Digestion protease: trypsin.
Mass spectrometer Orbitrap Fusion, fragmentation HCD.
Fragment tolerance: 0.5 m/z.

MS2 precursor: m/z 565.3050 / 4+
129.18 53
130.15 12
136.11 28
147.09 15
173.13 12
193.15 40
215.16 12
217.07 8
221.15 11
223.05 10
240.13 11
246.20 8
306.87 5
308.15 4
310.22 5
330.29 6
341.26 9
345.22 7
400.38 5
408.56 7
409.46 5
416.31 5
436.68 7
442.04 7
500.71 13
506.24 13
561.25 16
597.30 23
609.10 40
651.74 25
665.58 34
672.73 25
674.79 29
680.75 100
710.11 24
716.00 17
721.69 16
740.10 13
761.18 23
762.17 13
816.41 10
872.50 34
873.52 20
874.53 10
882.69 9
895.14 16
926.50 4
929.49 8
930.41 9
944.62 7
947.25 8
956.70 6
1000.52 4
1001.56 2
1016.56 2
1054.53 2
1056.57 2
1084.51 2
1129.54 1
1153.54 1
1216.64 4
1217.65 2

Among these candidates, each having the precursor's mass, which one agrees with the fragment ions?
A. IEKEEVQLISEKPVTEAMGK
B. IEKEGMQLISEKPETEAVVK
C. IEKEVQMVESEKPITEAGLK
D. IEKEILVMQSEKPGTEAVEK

B fits best. The b and y ions that match come to 9 for A, 21 for B, 9 for C and 10 for D.

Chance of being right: 99%
Fragment ions: 129.18 -> y1-18, 609.10 -> y11^2+, 872.50 -> y8, 665.58 -> y12^2+, 672.73 -> y18^3+, 873.52 -> y8 iso1, 716.00 -> y19^3+, 147.09 -> y1, 500.71 -> y9^2+, 215.16 -> a2, 173.13 -> y3^2+, 816.41 -> b7, 929.49 -> b8, 246.20 -> y2, 436.68 -> y8^2+, 345.22 -> y3, 944.62 -> y17^2+, 416.31 -> y4, 1216.64 -> y11, 1000.52 -> y9, 1217.65 -> y11 iso1, 1001.56 -> y9 iso1